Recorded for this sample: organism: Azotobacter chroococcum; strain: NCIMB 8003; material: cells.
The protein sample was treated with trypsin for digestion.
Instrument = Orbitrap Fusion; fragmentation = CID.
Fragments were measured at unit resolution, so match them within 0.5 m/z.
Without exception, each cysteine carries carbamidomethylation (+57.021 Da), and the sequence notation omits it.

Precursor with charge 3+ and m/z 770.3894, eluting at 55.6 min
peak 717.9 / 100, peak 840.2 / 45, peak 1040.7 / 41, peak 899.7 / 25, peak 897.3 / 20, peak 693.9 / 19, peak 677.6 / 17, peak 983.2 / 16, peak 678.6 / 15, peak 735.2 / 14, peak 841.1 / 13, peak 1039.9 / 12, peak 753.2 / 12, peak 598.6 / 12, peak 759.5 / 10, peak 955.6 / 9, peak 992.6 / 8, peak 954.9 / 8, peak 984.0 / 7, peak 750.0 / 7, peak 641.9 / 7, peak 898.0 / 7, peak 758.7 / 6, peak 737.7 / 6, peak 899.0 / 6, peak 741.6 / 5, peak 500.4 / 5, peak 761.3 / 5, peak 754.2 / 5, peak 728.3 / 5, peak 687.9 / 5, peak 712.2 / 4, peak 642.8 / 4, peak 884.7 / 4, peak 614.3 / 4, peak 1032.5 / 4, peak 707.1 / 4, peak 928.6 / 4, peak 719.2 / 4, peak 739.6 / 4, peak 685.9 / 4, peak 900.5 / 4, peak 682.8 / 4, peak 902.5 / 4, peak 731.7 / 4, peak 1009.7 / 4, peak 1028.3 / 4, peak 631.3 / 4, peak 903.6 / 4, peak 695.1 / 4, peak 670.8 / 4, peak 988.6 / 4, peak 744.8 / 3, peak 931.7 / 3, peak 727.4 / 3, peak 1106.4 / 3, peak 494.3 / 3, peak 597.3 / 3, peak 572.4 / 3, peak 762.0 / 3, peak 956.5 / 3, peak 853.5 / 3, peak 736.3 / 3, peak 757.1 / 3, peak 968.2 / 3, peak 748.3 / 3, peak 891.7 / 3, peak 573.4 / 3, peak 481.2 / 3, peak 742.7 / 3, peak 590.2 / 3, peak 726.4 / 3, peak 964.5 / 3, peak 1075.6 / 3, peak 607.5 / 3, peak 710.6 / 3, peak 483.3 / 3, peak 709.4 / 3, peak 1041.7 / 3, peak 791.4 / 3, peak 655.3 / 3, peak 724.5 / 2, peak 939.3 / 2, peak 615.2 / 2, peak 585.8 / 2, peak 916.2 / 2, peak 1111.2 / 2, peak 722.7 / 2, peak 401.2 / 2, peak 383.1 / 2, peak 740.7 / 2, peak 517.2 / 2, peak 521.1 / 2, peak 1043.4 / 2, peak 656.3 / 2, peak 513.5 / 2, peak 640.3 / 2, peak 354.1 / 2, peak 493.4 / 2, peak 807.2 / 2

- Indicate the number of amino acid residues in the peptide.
  22 residues.

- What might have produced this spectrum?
  VMNGDNPLDASGVHPEAYPVVK (0.98)

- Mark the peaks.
  y16++ = 840.2, y17++ = 897.3, y20+++ = 693.9, y13++ = 677.6, y19++ or b19++ = 983.2, y14++ = 735.2, y20++ = 1039.9, b15++ = 753.2, y11++ or y17+++ = 598.6, y18++ = 954.9, b7 = 728.3, y8 = 902.5, b6 = 631.3, b5 = 517.2

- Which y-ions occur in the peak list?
  y8, y13, y14, y16, y17, y18 and y20.

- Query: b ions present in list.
  b5, b6, b7 and b15.